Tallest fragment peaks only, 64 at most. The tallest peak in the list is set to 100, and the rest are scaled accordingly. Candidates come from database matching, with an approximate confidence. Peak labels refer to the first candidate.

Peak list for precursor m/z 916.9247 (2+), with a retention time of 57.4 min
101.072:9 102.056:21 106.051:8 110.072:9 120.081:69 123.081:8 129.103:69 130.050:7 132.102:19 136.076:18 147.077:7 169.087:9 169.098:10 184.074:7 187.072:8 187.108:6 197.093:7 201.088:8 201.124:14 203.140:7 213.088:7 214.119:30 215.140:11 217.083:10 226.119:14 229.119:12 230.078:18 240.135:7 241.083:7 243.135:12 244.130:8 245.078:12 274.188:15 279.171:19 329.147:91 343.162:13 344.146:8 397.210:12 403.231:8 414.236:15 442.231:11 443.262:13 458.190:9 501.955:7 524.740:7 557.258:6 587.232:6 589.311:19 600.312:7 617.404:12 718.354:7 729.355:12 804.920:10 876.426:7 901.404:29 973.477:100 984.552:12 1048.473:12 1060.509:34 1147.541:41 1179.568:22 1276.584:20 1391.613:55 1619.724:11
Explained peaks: y2 +RV (274.188) | y3 +E (403.231) | y4 +W (589.311) | y5 +E (718.354) | y7 +GT (876.426) | y8 +P (973.477) | y9 +S (1060.509) | y10 +S (1147.541) | y11 +E (1276.584) | y12 +D (1391.613) | y14 +DI (1619.724) | b2 +VN (214.119) | b3 +D (329.147) | b4 +I (442.231) | b5 +D (557.258) | b2-NH3 (197.093) | a4 (414.236) | int. DI-CO (201.124) | int. ES (217.083) | int. DI (229.119) | int. ND (230.078) | int. DE (245.078) | int. NDI (343.162) | int. DID (344.146) | int. NDID (458.190) | immonium E (102.056)
Candidate sequences:
1. VNDIDESSPGTEWERV - near certain
PTMs: none | Molecular formula: C77H117N21O31 | Calculated mass: 1831.8224 Da | Intensity explained: 53% | Species: Mus musculus | Neutral mass: 1831.835 Da | Residues whose order the peaks leave open: V1-N2, G10-T11, R15-V16

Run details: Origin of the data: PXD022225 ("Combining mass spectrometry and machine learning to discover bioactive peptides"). Source species: Mus musculus. The samples were not digested with a protease. Precursor fragmentation: HCD.